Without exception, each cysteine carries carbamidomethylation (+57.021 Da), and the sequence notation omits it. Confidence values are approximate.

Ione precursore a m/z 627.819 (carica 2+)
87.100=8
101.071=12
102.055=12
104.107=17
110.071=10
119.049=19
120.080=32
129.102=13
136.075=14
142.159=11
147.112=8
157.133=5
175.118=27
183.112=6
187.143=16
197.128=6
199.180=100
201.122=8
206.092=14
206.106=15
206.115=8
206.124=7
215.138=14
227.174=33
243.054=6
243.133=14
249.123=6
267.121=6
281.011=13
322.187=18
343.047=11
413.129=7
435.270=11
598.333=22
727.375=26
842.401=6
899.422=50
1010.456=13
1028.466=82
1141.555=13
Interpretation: LIEGN[+0.9840]EYIFR (tentative) / LLEGN[+0.9840]EYIFR (tentative)
I/L variants: identical fragment masses.
Precursor neutral mass: 1253.623 Da
Fragment ions, taking the likeliest candidate:
87.100=8 ?
101.071=12 ?
102.055=12 imm(E)
104.107=17 ?
110.071=10 ?
119.049=19 ?
120.080=32 imm(F)
129.102=13 ?
136.075=14 imm(Y)
142.159=11 ?
147.112=8 ?
157.133=5 ?
175.118=27 y(1)
183.112=6 ?
187.143=16 ?
197.128=6 ?
199.180=100 a(2)
201.122=8 ?
206.092=14 ?
206.106=15 ?
206.115=8 ?
206.124=7 ?
215.138=14 internal IE-CO
227.174=33 b(2)
243.054=6 ?
243.133=14 internal IE
249.123=6 ?
267.121=6 ?
281.011=13 ?
322.187=18 y(2)
343.047=11 ?
413.129=7 ?
435.270=11 y(3)
598.333=22 y(4)
727.375=26 y(5)
842.401=6 y(6)
899.422=50 y(7)
1010.456=13 y(8)-H2O
1028.466=82 y(8)
1141.555=13 y(9)

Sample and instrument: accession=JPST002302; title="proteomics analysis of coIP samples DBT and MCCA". organism=Mus musculus. The peptides result from digestion with trypsin. The fragmentation method was HCD, and the measurements were made on Q Exactive.